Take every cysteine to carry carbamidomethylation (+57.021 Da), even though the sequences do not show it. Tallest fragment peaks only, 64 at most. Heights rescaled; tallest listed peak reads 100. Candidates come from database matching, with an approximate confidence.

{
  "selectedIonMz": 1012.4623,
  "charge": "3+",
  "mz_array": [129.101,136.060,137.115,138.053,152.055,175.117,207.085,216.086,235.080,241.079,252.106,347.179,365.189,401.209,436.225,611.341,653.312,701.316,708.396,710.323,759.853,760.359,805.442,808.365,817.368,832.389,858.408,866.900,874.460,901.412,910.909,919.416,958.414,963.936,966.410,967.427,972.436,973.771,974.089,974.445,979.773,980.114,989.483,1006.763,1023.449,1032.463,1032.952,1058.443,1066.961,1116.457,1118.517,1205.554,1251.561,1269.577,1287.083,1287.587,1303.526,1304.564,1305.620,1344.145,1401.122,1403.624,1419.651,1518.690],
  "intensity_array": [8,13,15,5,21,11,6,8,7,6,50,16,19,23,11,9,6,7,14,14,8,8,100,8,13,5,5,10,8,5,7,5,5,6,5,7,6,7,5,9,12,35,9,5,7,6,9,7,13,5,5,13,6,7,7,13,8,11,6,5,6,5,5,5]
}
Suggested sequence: HNIAGTTHSGAEKDVDVSEDS[Phospho]PPPLPER
Confidence: very high
Calculated mass: 3034.3669 Da
Bond coverage: 15 of 27
Taxon: Homo sapiens
Ions assigned: 175.117 is y1; 235.080 is b2-NH3; 252.106 is b2; 347.179 is b3-H2O; 365.189 is b3; 401.209 is y3; 436.225 is b4; 611.341 is y5; 701.316 is b14-H2O^2; 708.396 is y6; 710.323 is b14^2; 759.853 is b15^2; 760.359 is b15^2 13C; 805.442 is y7; 808.365 is b16-H2O^2; 817.368 is b16^2; 832.389 is b8; 858.408 is b17-NH3^2; 866.900 is b17^2; 874.460 is y8-H3PO4; 901.412 is b9-H2O; 919.416 is b9; 958.414 is b10-H2O; 966.410 is b19-NH3^2; 972.436 is y8; 979.773 is prec-H3PO4^3; 980.114 is prec-H3PO4^3 13C; 989.483 is y9-H3PO4; 1006.763 is prec-NH3^3; 1023.449 is b20-H2O^2; 1032.463 is b20^2; 1032.952 is b20^2 13C; 1066.961 is b21-H3PO4^2; 1118.517 is y10-H3PO4; 1205.554 is y11-H3PO4; 1251.561 is y24-H3PO4^2; 1287.083 is y25-H3PO4^2; 1287.587 is b13-NH3; 1303.526 is y11; 1419.651 is b14; 1518.690 is b15

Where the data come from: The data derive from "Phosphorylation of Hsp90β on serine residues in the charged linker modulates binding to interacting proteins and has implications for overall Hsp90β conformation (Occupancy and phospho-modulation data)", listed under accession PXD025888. The origin of the sample is Homo sapiens. The peptides were measured on Orbitrap Fusion.